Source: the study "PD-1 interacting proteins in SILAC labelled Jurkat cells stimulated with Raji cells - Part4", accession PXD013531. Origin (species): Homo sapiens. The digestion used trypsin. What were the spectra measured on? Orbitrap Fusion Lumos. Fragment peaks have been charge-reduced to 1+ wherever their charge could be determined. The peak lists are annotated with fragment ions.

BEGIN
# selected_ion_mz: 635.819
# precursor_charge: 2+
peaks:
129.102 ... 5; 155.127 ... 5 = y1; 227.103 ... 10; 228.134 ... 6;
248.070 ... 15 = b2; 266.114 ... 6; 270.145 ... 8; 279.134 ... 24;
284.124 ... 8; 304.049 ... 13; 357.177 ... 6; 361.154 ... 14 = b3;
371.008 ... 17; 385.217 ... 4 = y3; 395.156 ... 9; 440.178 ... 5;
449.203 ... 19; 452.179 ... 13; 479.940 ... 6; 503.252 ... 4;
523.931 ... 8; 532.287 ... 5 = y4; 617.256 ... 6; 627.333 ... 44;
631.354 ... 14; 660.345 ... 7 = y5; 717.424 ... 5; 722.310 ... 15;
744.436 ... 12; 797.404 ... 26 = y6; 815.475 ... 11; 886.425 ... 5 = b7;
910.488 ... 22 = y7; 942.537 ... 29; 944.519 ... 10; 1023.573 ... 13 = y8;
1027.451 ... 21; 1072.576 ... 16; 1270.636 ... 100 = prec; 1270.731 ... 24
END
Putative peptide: SC(cam)LLHQFTEK(+8)
Match confidence: secure
PTMs: carbamidomethylation on C2 and a heavy SILAC label on K10
Intensity explained: 37%
Taxon: Homo sapiens
Measured neutral mass: 1269.623 Da
Residues the ladder does not order: S1-C2, T8-E9